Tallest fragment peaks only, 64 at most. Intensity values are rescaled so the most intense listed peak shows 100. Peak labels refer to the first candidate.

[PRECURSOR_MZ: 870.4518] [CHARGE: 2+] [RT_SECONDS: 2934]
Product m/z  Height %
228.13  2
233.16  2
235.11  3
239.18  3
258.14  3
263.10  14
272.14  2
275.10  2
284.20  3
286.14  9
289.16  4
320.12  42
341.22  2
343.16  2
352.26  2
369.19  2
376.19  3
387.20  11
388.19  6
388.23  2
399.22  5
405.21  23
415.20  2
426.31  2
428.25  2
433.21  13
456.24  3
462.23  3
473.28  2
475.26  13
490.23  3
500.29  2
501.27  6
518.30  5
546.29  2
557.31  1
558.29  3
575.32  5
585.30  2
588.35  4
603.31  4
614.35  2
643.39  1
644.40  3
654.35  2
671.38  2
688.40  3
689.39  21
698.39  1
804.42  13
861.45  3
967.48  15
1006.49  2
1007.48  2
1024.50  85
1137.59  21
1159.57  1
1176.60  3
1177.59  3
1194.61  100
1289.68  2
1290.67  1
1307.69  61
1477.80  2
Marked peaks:
ion	m/z
int. GLG	228.13
a2	235.11
b2	263.10
y2-NH3	272.14
int. GIL	284.20
int. DGI	286.14
y2	289.16
b3	320.12
int. GILG	341.22
y3	388.23
int. DGIL	399.22
a4	405.21
b4-H2O	415.20
b4	433.21
y4	475.26
a5	518.30
b5	546.29
a6	575.32
b6-H2O	585.30
y5	588.35
b6	603.31
y12++	654.35
y6-H2O	671.38
y6	689.39
b7-H2O	698.39
y7	804.42
prec-H2O++	861.45
y8	967.48
y9-H2O	1006.49
y9-NH3	1007.48
y9	1024.50
y10	1137.59
y11-H2O	1176.60
y11-NH3	1177.59
y11	1194.61
y12-H2O	1289.68
y12-NH3	1290.67
y12	1307.69
y14	1477.80
Top hit: FDGILGLGYDTISVNR - 99%
Calculated mass: 1738.8890 Da | Precursor error: +0.0 ppm | Backbone bonds with an ion: 13 of 15 | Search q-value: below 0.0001 | Species: Chaetomium thermophilum | Order taken from the database: F1-D2, N15-R16

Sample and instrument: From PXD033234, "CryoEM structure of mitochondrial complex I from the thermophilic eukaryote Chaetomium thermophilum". Sample species: Thermochaetoides thermophila. Sample conditions: material: purified mitochondrial complex I. The digestion used trypsin. Instrument and fragmentation method: Orbitrap Fusion Lumos, HCD.